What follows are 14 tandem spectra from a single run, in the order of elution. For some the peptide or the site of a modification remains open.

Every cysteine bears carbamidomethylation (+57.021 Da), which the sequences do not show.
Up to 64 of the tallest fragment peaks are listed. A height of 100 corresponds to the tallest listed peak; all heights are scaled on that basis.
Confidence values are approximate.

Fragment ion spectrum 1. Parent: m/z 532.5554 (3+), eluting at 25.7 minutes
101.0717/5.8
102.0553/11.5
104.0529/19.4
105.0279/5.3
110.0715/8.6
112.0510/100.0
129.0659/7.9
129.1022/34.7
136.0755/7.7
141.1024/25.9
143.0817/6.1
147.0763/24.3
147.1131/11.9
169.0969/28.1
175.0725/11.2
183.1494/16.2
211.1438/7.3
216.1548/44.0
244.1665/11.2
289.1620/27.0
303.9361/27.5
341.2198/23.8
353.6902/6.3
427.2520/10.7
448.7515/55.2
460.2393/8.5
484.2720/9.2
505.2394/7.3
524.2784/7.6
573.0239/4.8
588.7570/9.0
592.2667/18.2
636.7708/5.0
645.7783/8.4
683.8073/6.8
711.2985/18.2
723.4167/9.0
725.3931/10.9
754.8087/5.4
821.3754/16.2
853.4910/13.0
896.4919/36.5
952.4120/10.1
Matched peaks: y2 (289.1620), y4 (505.2394), y5 (592.2667), y7 (821.3754), y8 (952.4120), y10++ (588.7570), y11++ (645.7783), y12++ (711.2985), y13++ (754.8087), b2 (175.0725), y11-H2O++ (636.7708), a2 (147.0763), immonium Q (101.0717), immonium M (104.0529), immonium H (110.0715)
Suggested sequence: SSMNSHMTQSTDNR - 99%

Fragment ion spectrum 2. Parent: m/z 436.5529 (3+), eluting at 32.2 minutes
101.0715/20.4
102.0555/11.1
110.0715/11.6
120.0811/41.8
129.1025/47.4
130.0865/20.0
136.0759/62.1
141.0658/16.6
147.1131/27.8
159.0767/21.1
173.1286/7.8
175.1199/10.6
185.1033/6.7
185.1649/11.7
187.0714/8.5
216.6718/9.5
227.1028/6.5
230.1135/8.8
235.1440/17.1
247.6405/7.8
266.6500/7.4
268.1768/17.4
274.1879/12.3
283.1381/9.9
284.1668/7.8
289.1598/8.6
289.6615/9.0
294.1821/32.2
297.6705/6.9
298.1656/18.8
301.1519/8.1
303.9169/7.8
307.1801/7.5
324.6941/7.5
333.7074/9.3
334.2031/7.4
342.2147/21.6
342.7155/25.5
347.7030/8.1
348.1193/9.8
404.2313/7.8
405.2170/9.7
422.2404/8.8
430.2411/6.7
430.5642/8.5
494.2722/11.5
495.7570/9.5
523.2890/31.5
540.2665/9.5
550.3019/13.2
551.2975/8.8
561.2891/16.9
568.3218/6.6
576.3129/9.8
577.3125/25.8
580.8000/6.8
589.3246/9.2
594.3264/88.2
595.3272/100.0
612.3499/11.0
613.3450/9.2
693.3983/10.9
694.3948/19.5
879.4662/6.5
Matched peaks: y1 (175.1199), y2 (274.1879), y4 (550.3019), y7 (879.4662), y9++ (561.2891), b2 (187.0714), y4-H2O++ (266.6500), y8-NH3++ (495.7570), a2 (159.0767), immonium Q (101.0715), immonium E (102.0555), immonium F (120.0811)
Suggested sequence: GENQNSKFEVR - 90%
Further peaks fit a co-eluting peptide: KRPETVATQFK, 3+, precursor 435.58. Ions: y1 (147.1131), y2 (294.1821), y3 (422.2404), y4 (523.2890), y5 (594.3264), b5 (612.3499), y6 (693.3983)

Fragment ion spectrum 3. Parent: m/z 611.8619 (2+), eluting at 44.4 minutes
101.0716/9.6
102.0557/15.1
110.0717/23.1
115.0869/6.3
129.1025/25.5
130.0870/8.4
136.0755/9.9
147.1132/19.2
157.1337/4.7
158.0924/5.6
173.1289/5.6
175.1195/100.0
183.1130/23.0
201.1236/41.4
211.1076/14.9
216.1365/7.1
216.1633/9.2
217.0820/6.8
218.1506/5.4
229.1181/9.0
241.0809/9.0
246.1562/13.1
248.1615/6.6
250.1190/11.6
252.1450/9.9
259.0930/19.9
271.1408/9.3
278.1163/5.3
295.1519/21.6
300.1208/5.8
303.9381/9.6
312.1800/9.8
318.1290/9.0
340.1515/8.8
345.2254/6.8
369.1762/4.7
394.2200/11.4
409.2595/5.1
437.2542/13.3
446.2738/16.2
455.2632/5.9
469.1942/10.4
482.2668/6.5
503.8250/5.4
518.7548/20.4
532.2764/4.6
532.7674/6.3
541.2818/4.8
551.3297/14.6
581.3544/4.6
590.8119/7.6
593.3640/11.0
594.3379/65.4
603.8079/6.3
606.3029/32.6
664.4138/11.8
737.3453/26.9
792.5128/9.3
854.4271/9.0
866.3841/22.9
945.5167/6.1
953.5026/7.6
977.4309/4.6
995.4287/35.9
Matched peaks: y1 (147.1132), y6 (664.4138), y7 (792.5128), y9++ (503.8250), b2 (217.0820), b3 (318.1290), b9++ (482.2668), y1-H2O (129.1025), y1-NH3 (130.0870), b3-H2O (300.1208), b9-H2O (945.5167), immonium E (102.0557), immonium H (110.0717)
Suggested sequence: SETIKGPLHIK - 90%

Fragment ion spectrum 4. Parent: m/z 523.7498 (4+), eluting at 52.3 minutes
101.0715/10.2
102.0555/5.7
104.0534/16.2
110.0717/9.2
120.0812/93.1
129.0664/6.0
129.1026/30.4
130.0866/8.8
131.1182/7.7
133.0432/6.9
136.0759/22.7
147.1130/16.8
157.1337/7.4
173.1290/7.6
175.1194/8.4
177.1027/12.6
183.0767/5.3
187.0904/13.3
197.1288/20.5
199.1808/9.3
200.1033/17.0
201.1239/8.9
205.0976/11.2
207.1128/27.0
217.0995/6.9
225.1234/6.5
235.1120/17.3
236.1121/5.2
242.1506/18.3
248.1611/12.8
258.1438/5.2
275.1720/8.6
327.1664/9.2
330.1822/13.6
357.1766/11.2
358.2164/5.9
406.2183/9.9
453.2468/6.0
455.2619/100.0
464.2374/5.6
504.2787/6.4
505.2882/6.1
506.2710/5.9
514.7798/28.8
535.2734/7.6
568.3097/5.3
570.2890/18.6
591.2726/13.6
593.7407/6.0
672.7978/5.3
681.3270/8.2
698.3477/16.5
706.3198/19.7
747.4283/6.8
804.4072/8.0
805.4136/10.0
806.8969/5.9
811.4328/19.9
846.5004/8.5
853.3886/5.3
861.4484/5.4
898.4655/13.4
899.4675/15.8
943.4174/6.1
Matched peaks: y1 (147.1130), y2 (275.1720), y6 (706.3198), y7 (853.3886), y1-H2O (129.1026), y1-NH3 (130.0866), y2-NH3 (258.1438), immonium Q (101.0715), immonium E (102.0555), immonium M (104.0534), immonium H (110.0717), immonium F (120.0812)
Suggested sequence: MMPHANKVTQTFGENMQK - 90%

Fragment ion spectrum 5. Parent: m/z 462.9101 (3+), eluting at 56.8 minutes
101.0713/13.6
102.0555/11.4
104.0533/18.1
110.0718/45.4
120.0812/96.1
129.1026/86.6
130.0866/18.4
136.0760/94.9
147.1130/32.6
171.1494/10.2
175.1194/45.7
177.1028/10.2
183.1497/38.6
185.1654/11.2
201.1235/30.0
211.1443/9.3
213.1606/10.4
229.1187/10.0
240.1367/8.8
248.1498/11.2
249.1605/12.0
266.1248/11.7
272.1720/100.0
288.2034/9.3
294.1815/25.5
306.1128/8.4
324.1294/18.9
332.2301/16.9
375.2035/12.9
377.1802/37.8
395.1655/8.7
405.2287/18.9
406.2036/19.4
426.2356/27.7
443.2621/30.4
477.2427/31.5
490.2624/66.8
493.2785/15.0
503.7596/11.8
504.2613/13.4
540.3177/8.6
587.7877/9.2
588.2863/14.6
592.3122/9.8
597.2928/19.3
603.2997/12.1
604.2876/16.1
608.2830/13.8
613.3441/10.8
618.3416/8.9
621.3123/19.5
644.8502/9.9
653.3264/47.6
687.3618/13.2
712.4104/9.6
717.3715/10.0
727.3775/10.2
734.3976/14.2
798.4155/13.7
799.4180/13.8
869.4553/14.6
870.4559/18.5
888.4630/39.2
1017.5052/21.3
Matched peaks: y1 (175.1194), y3 (377.1802), y4 (490.2624), y5 (653.3264), b2 (266.1248), b5 (621.3123), b6 (734.3976), b5-H2O (603.2997), b5-NH3 (604.2876), b6-NH3 (717.3715), a1 (101.0713), immonium H (110.0718), immonium Y (136.0760)
Suggested sequence: QHQINIYLSDR - 99%

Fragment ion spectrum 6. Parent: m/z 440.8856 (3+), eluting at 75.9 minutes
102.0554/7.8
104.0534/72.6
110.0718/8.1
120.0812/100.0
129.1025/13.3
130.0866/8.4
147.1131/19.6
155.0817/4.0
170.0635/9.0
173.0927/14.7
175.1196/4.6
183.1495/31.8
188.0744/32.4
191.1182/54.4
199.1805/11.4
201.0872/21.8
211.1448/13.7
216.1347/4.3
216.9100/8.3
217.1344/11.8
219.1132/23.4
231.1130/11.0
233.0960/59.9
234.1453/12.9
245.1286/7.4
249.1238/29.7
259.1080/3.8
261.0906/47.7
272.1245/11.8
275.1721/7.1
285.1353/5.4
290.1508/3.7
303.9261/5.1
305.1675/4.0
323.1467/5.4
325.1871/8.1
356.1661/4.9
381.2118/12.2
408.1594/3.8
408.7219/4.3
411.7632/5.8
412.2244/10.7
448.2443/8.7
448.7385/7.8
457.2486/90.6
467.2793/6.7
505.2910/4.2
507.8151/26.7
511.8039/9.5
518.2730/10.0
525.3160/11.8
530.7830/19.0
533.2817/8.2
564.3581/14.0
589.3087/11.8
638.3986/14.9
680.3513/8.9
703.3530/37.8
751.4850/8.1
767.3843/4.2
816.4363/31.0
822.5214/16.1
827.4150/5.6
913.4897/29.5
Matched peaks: y1 (147.1131), y2 (234.1453), y3 (381.2118), y4 (518.2730), y5 (589.3087), y6 (703.3530), y7 (816.4363), y7++ (408.7219), y8 (913.4897), y8++ (457.2486), y8+++ (305.1675), y9++ (530.7830), b2 (261.0906), b3 (408.1594), y1-H2O (129.1025), y1-NH3 (130.0866), y2-H2O (216.1347), y8-H2O++ (448.2443), y8-NH3++ (448.7385), a2 (233.0960), internal PL-CO (183.1495), internal PL (211.1448), internal FP-CO (217.1344), internal FP (245.1286), internal HF (285.1353), internal NAH (323.1467), internal PLN (325.1871), internal PLNAH (533.2817), internal PLNAHF (680.3513), immonium E (102.0554), immonium M (104.0534), immonium H (110.0718), immonium F (120.0812)
Suggested sequence: MEFPLNAHFSK - 99%

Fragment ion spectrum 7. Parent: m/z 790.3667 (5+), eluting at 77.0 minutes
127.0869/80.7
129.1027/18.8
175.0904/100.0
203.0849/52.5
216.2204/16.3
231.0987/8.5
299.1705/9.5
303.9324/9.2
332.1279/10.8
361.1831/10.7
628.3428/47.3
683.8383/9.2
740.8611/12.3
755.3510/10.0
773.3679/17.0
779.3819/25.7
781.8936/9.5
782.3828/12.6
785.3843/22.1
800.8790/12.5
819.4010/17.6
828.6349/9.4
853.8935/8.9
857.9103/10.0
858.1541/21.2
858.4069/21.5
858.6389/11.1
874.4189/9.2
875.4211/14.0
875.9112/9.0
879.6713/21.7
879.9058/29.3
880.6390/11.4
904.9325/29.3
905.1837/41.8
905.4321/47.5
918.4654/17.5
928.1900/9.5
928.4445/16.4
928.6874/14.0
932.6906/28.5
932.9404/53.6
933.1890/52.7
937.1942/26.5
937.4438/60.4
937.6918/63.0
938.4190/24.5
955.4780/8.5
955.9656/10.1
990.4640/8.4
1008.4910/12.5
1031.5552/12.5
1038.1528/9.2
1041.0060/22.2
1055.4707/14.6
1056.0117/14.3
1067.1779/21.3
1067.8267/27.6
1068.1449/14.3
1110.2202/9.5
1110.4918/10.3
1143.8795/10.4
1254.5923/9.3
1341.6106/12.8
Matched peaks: y9 (1008.4910), y14++ (819.4010), y18++ (1041.0060), y27+++ (1038.1528), b2 (203.0849), b3 (332.1279), y1-H2O (129.1027), y9-H2O (990.4640), y15-NH3++ (875.4211), a2 (175.0904)
Suggested sequence: AMETSTQSSGDHQEQHISVQEMQELKDTLSQSETK - 60%

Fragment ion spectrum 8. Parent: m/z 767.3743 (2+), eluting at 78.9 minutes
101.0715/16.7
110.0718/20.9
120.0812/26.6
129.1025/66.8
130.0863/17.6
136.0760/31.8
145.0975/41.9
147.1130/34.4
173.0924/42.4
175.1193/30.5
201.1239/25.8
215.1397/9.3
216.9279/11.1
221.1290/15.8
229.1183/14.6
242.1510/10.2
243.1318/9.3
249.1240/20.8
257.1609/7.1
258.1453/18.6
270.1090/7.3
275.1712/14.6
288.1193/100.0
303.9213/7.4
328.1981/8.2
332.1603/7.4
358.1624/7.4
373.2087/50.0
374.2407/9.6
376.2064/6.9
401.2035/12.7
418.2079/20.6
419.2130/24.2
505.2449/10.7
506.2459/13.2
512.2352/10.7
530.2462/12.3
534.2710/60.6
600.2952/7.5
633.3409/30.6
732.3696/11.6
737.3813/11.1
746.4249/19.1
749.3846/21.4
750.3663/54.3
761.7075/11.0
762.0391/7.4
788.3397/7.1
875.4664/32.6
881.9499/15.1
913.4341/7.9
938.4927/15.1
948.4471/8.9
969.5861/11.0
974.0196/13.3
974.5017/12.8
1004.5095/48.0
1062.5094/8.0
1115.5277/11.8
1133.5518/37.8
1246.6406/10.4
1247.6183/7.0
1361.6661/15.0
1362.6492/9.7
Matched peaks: y1 (147.1130), y2 (275.1712), y3 (374.2407), y4 (534.2710), y5 (633.3409), y6 (746.4249), y7 (875.4664), y8 (1004.5095), y9 (1133.5518), y10 (1246.6406), y11 (1361.6661), b2 (173.0924), b3 (288.1193), b4 (401.2035), b5 (530.2462), y1-H2O (129.1025), y1-NH3 (130.0863), y2-H2O (257.1609), y2-NH3 (258.1453), b3-H2O (270.1090), b5-H2O (512.2352), a2 (145.0975), a4 (373.2087), internal DL-CO (201.1239), internal LE-CO (215.1397), internal DL (229.1183), internal LE (243.1318), internal DLE (358.1624), immonium Q (101.0715)
Suggested sequence: TADLEEELVCVQK - 99%

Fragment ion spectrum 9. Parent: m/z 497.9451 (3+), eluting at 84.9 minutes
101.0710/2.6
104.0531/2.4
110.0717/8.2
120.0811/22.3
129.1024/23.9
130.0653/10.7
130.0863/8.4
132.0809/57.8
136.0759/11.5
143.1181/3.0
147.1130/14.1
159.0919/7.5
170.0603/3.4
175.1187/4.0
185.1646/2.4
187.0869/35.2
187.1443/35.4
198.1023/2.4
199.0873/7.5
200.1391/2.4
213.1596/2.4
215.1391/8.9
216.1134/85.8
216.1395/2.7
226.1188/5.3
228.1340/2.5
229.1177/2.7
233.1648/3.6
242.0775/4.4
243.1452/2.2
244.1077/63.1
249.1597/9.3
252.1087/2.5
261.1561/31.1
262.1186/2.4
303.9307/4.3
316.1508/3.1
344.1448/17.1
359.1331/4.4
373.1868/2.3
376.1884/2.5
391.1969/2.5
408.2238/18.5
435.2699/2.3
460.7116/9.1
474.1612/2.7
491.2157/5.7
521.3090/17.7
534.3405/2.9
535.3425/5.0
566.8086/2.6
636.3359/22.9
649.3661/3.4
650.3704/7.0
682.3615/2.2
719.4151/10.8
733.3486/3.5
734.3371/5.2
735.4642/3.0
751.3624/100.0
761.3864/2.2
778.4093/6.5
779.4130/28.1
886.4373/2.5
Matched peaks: y1 (147.1130), y6 (682.3615), y8 (886.4373), b2 (252.1087), y1-H2O (129.1024), y1-NH3 (130.0863), immonium M (104.0531), immonium H (110.0717), immonium F (120.0811)
Suggested sequence: HNLKLGFMSAFVK - 60%
Further peaks fit a co-eluting peptide: TLEDVFLR, 2+, precursor 496.78. Ions: y1 (175.1187), b2 (215.1391), y3 (435.2699), y4 (534.3405), y5 (649.3661), y6 (778.4093)

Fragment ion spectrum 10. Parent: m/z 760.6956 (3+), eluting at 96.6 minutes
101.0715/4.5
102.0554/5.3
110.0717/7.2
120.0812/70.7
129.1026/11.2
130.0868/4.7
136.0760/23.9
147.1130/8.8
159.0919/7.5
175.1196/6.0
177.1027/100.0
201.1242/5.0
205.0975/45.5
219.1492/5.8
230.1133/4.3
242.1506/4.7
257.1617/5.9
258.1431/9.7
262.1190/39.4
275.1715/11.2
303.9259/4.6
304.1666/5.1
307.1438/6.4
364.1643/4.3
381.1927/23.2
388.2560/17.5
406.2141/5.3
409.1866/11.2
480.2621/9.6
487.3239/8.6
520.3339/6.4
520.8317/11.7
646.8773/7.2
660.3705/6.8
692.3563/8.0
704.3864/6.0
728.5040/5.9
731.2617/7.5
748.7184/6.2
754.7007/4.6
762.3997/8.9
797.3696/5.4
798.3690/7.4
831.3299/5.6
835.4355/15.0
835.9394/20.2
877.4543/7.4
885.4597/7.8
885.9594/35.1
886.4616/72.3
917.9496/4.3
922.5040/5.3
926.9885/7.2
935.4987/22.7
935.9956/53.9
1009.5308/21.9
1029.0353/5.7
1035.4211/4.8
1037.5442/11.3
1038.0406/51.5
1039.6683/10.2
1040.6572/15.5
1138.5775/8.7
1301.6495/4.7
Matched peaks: y1 (175.1196), y5 (660.3705), y7 (922.5040), y8 (1009.5308), y9 (1138.5775), y10 (1301.6495), y12++ (797.3696), y15++ (917.9496), b2 (230.1133), y4-H2O++ (257.1617), b8-H2O (798.3690), a1 (101.0715), prec-H2O+++ (754.7007), immonium E (102.0554), immonium Y (136.0760)
Suggested sequence: QTSEGAIEYYESYVEDLKR - 90%

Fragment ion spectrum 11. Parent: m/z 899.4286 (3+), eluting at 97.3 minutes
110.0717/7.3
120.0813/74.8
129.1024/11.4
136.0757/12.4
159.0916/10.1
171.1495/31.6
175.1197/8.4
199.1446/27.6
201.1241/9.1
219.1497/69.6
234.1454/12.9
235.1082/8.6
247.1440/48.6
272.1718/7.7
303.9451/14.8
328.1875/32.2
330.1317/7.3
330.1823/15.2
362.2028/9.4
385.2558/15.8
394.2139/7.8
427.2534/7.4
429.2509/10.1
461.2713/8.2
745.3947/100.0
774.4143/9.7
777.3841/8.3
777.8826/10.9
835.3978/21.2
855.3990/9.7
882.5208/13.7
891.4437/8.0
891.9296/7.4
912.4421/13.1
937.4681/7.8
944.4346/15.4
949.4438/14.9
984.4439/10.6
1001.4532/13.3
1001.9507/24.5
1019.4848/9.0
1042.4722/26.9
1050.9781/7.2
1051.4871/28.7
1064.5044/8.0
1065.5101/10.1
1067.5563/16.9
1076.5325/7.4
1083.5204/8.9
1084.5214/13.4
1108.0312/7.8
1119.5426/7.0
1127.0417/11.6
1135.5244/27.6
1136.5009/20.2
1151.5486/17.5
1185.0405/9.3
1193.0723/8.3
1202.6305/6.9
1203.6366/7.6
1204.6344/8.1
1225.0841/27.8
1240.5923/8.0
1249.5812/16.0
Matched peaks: y2 (234.1454), y7 (774.4143), y8 (937.4681), y9 (1084.5214), y14++ (891.9296), y15++ (949.4438), y16++ (1042.4722), y17++ (1135.5244), y18++ (1185.0405), y19++ (1249.5812), b2 (199.1446), b3 (328.1875), b4 (427.2534), y1-H2O (129.1024), a2 (171.1495), immonium F (120.0813), immonium Y (136.0757), immonium W (159.0916)
Suggested sequence: VVEVWWDEYKDYFYASRPESK - 99%

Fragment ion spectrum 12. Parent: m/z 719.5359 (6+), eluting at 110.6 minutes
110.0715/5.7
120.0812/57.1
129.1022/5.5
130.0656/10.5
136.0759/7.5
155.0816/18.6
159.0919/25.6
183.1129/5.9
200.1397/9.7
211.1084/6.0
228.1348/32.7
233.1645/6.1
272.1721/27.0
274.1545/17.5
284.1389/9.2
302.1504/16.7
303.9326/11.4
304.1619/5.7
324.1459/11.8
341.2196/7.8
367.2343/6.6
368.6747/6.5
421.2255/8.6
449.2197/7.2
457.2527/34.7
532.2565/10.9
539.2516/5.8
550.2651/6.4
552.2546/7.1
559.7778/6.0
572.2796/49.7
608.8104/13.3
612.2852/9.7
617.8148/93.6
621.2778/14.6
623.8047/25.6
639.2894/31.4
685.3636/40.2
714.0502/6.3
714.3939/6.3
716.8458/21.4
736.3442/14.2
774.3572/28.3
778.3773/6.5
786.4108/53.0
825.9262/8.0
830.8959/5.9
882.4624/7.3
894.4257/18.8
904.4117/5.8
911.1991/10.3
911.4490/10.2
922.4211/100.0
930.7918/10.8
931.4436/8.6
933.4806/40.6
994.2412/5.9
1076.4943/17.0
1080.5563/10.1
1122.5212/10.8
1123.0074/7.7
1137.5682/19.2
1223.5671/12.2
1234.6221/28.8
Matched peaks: y2 (304.1619), y9++ (559.7778), y11++ (623.8047), y12++ (716.8458), y13++ (774.3572), y14++ (830.8959), y19++ (1122.5212), y24+++ (930.7918), b2 (228.1348), b3 (341.2196), y4-NH3 (572.2796), b2-NH3 (211.1084), a2 (200.1397), immonium H (110.0715), immonium F (120.0812), immonium Y (136.0759), immonium W (159.0919)
Suggested sequence: LNLAFIANLFNKYPALHKPENQDIDWGALEGETREER - 90%

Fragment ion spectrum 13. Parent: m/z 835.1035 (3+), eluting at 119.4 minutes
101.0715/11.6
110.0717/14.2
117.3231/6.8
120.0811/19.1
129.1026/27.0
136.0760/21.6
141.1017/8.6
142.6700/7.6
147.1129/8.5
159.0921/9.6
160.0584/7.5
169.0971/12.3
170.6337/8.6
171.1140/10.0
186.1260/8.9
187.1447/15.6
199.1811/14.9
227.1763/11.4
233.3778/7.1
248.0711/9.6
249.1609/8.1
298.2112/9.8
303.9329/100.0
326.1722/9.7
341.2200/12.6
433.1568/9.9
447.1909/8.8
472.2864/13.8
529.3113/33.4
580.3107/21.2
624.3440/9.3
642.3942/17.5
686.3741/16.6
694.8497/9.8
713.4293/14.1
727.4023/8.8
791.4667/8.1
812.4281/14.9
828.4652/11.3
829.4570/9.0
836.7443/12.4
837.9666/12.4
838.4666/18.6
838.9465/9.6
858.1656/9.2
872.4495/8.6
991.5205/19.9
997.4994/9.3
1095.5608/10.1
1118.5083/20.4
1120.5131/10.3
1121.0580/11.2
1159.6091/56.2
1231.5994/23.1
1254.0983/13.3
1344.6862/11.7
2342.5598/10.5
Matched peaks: y4 (472.2864), y5 (529.3113), y6 (642.3942), y7 (713.4293), y8 (828.4652), y9 (991.5205), y11 (1159.6091), y11++ (580.3107), b6 (686.3741), b7 (872.4495), b9 (1118.5083), b10 (1231.5994), b11 (1344.6862), internal WMD (433.1568), internal PAYD (447.1909), immonium Y (136.0760), immonium W (159.0921)
Suggested sequence: KTDDIIWMDILPAYDALGPISR - 99%

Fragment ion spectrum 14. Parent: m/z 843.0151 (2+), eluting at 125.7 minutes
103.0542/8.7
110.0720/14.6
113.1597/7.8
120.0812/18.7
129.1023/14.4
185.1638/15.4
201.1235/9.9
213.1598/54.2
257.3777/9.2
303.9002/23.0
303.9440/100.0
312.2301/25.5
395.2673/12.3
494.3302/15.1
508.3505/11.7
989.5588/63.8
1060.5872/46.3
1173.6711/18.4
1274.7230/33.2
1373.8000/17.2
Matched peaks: y8 (989.5588), y9 (1060.5872), y10 (1173.6711), y11 (1274.7230), y12 (1373.8000), b2 (213.1598), b3 (312.2301), b5-H2O (494.3302), a2 (185.1638), internal VT (201.1235), internal IAPI (395.2673)
Suggested sequence: VLVVTIAPIYWALAR - 90%

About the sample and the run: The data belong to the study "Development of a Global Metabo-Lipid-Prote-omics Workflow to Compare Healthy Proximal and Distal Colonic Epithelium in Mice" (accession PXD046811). The sample material stems from Mus musculus. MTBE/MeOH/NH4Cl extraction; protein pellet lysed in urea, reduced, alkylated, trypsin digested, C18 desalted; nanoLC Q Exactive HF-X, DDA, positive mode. The digest was prepared with trypsin. Instrument: Q Exactive HF-X; fragmentation: HCD.